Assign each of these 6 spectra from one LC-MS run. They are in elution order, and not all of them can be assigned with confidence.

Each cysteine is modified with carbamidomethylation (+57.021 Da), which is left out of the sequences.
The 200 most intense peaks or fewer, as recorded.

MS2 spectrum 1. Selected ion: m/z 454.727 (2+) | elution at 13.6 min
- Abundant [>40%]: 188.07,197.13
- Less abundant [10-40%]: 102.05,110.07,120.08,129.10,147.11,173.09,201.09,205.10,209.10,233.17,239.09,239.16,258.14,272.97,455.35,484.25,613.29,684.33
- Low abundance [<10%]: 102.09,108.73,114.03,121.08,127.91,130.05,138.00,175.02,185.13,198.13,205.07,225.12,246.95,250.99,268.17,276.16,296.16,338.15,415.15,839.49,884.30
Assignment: (-17.03)-QLAEAHEK (90%)
Explained intensity: 36%; Order not shown by the fragments: Q1-L2, A5-H6
Peaks accounted for: 147.11 [y1 +K] | 276.16 [y2 +E] | 484.25 [y4 +AH] | 613.29 [y5 +E] | 684.33 [y6 +A] | 225.12 [b2 +(-17.03)-QL] | 296.16 [b3 +A] | 129.10 [y1-H2O] | 258.14 [y2-H2O] | 197.13 [a2] | 268.17 [a3] | 338.15 [int. EAH] | 102.05 [immonium E] | 110.07 [immonium H] | 198.13 [a2 13C]

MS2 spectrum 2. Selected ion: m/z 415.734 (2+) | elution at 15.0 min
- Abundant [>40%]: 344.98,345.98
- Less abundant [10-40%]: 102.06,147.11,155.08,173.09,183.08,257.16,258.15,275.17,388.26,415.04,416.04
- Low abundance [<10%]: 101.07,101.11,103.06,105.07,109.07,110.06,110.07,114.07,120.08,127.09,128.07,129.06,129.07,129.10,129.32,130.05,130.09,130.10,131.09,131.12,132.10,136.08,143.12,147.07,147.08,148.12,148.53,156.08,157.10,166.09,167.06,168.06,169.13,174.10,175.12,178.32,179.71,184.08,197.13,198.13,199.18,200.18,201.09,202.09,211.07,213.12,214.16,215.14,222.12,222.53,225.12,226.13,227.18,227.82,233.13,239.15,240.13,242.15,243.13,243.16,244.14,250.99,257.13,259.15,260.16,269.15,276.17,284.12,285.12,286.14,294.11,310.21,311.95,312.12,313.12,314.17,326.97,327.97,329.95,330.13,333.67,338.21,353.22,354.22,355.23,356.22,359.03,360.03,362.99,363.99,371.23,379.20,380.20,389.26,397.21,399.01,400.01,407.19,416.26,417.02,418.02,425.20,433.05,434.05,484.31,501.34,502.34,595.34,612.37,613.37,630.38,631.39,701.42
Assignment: EAELLQK (90%)
Explained intensity: 41%; Order not shown by the fragments: none
Peaks accounted for: 147.11 [y1 +K] | 275.17 [y2 +Q] | 388.26 [y3 +L] | 501.34 [y4 +L] | 630.38 [y5 +E] | 701.42 [y6 +A] | 201.09 [b2 +EA] | 330.13 [b3 +E] | 129.10 [y1-H2O] | 130.09 [y1-NH3] | 257.16 [y2-H2O] | 258.15 [y2-NH3] | 371.23 [y3-NH3] | 484.31 [y4-NH3] | 612.37 [y5-H2O] | 183.08 [b2-H2O] | 312.12 [b3-H2O] | 425.20 [b4-H2O] | 102.06 [a1] | 173.09 [a2] | 199.18 [int. LL-CO] | 214.16 [int. LQ-CO] | 215.14 [int. EL-CO] | 225.12 [int. EL-H2O] | 227.18 [int. LL] | 242.15 [int. LQ] | 243.13 [int. EL] | 314.17 [int. AEL] | 355.23 [int. LLQ] | 101.07 [immonium Q] | 101.11 [immonium K] | 103.06 [a1 13C] | 131.09 [y1-NH3 13C] | 148.12 [y1 13C] | 174.10 [a2 13C] | 184.08 [b2-H2O 13C] | 200.18 [int. LL-CO 13C] | 202.09 [b2 13C] | 226.13 [int. EL-H2O 13C] | 244.14 [int. EL 13C] | 259.15 [y2-NH3 13C] | 276.17 [y2 13C] | 313.12 [b3-H2O 13C] | 389.26 [y3 13C] | 502.34 [y4 13C] | 613.37 [y5-H2O 13C] | 631.39 [y5 13C]

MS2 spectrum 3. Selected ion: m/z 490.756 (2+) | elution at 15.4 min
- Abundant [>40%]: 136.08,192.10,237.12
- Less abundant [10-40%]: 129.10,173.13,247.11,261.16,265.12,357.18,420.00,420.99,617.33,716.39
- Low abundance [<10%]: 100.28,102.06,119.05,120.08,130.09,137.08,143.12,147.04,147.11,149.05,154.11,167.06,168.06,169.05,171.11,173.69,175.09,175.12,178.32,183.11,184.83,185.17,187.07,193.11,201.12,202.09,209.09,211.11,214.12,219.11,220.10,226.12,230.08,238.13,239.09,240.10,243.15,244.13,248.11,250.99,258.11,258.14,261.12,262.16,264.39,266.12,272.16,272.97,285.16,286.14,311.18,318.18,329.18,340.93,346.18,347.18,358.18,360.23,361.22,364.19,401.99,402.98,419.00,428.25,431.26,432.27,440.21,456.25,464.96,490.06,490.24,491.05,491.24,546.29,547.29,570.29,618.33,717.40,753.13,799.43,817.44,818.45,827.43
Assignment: YTVADAVNK (99%)
Explained intensity: 73%; Order not shown by the fragments: none
Peaks accounted for: 147.11 [y1 +K] | 261.16 [y2 +N] | 360.23 [y3 +V] | 431.26 [y4 +A] | 546.29 [y5 +D] | 617.33 [y6 +A] | 716.39 [y7 +V] | 817.44 [y8 +T] | 265.12 [b2 +YT] | 364.19 [b3 +V] | 129.10 [y1-H2O] | 130.09 [y1-NH3] | 243.15 [y2-H2O] | 244.13 [y2-NH3] | 799.43 [y8-H2O] | 247.11 [b2-H2O] | 346.18 [b3-H2O] | 237.12 [a2] | 143.12 [int. VA-CO] | 171.11 [int. VA] | 173.13 [int. TV-CO] | 183.11 [int. TV-H2O] | 187.07 [int. AD] | 201.12 [int. TV] | 214.12 [int. VN] | 258.11 [int. ADA] | 272.16 [int. TVA] | 285.16 [int. AVN] | 286.14 [int. VAD] | 357.18 [int. VADA] | 136.08 [immonium Y] | 137.08 [immonium Y 13C] | 238.13 [a2 13C] | 248.11 [b2-H2O 13C] | 262.16 [y2 13C] | 266.12 [b2 13C] | 347.18 [b3-H2O 13C] | 358.18 [int. VADA 13C] | 432.27 [y4 13C] | 547.29 [y5 13C] | 618.33 [y6 13C] | 717.40 [y7 13C] | 818.45 [y8 13C]

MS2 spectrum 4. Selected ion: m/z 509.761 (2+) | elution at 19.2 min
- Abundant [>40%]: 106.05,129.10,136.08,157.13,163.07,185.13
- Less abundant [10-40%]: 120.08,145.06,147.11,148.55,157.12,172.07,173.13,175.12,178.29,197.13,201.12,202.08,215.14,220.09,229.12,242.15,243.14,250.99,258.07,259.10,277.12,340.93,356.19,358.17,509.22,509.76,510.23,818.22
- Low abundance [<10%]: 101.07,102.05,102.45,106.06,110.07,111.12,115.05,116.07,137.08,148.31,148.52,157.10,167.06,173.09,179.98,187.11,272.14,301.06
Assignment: unassigned

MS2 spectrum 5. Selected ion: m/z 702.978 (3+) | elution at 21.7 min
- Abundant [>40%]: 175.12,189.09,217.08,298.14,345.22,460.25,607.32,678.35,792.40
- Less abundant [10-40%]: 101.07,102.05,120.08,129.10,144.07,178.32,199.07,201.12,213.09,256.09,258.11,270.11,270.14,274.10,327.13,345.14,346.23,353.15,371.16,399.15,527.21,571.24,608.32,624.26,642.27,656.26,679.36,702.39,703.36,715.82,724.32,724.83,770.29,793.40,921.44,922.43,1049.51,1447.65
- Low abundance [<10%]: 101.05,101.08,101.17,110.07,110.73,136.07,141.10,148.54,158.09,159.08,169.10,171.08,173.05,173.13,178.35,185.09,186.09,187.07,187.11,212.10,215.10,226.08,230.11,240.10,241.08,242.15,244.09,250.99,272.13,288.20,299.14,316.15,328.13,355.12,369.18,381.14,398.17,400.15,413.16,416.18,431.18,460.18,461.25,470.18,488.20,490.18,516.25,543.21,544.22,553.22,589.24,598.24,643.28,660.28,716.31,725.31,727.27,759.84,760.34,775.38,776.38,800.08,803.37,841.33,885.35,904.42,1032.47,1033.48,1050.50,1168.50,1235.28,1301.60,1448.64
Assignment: DTVDGTAPDGEQENAFDGLR (99%)
Explained intensity: 78%; Order not shown by the fragments: D1-T2, P8-E11
Peaks accounted for: 175.12 [y1 +R] | 288.20 [y2 +L] | 345.22 [y3 +G] | 460.25 [y4 +D] | 607.32 [y5 +F] | 678.35 [y6 +A] | 792.40 [y7 +N] | 921.44 [y8 +E] | 1049.51 [y9 +Q] | 1447.65 [y13] | 724.32 [y13++] | 759.84 [y14++ +A] | 217.08 [b2 +DT] | 316.15 [b3 +V] | 431.18 [b4 +D] | 488.20 [b5 +G] | 589.24 [b6 +T] | 660.28 [b7 +A] | 158.09 [y1-NH3] | 775.38 [y7-NH3] | 904.42 [y8-NH3] | 1032.47 [y9-NH3] | 516.25 [y9-H2O++] | 715.82 [y13-NH3++] | 199.07 [b2-H2O] | 298.14 [b3-H2O] | 413.16 [b4-H2O] | 470.18 [b5-H2O] | 571.24 [b6-H2O] | 642.27 [b7-H2O] | 189.09 [a2] | 141.10 [int. AP-CO] | 159.08 [int. GT] | 169.10 [int. AP] | 173.05 [int. DG] | 173.13 [int. TV-CO] | 185.09 [int. PD-CO] | 186.09 [int. NA] | 187.07 [int. GE] | 187.11 [int. VD-CO] | 201.12 [int. TV] | 212.10 [int. GTA-H2O] | 213.09 [int. PD] | 215.10 [int. VD] | 226.08 [int. EN-H2O] | 230.11 [int. GTA] | 240.10 [int. EQ-H2O] | 244.09 [int. EN] | 256.09 [int. DGT-H2O] | 258.11 [int. EQ] | 270.11 [int. PDG] | 270.14 [int. TAP] | 272.13 [int. VDG] | 274.10 [int. DGT] | 345.14 [int. DGTA] | 399.15 [int. PDGE] | 527.21 [int. PDGEQ] | 101.07 [immonium Q] | 102.05 [immonium E] | 120.08 [immonium F] | 299.14 [b3-H2O 13C] | 346.23 [y3 13C] | 400.15 [int. PDGE 13C] | 461.25 [y4 13C] | 608.32 [y5 13C] | 643.28 [b7-H2O 13C] | 679.36 [y6 13C] | 716.31 [y13-NH3++ 13C] | 724.83 [y13++ 13C] | 760.34 [y14++ 13C] | 776.38 [y7-NH3 13C] | 793.40 [y7 13C] | 1033.48 [y9-NH3 13C]

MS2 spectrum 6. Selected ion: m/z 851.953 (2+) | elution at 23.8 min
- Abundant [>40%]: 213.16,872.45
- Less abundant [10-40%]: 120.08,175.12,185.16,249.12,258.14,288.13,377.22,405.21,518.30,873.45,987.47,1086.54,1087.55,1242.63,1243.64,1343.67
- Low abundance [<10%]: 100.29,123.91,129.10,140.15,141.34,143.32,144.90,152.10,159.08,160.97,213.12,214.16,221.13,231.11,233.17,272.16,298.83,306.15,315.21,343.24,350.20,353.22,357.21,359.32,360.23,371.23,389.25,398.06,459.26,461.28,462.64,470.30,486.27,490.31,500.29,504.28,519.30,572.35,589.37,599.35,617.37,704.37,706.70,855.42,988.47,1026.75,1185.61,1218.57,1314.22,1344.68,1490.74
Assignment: VLFTGVVDPAGEETIR (99%)
Explained intensity: 81%; Order not shown by the fragments: V1-L2, P9-E12, T14-I15
Peaks accounted for: 175.12 [y1 +R] | 389.25 [y3 +TI] | 872.45 [y8] | 987.47 [y9 +D] | 1086.54 [y10 +V] | 1242.63 [y12 +GV] | 1343.67 [y13 +T] | 1490.74 [y14 +F] | 213.16 [b2 +VL] | 360.23 [b3 +F] | 461.28 [b4 +T] | 518.30 [b5 +G] | 617.37 [b6 +V] | 1185.61 [b12] | 855.42 [y8-NH3] | 500.29 [b5-H2O] | 599.35 [b6-H2O] | 185.16 [a2] | 490.31 [a5] | 589.37 [a6] | 159.08 [int. TG] | 221.13 [int. FT-CO] | 231.11 [int. FT-H2O] | 249.12 [int. FT] | 258.14 [int. TGV] | 288.13 [int. FTG-H2O] | 306.15 [int. FTG] | 357.21 [int. TGVV] | 405.21 [int. FTGV] | 120.08 [immonium F] | 214.16 [b2 13C] | 519.30 [b5 13C] | 873.45 [y8 13C] | 988.47 [y9 13C] | 1087.55 [y10 13C] | 1243.64 [y12 13C] | 1344.68 [y13 13C]

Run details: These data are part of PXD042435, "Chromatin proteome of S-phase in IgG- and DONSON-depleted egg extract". Sample origin: Xenopus laevis. Chromatin isolated, run 1 cm on 5-20% gradient gel, cut into 10 bands, in-gel trypsin digestion, nano LC-MS/MS 30 min gradient on Orbitrap Fusion Lumos, data-dependent acquisition. Recorded for this sample: material: egg extract replicating chromatin; fraction: band 02. Proteins were subjected to digestion with trypsin. Instrument | Orbitrap Fusion Lumos.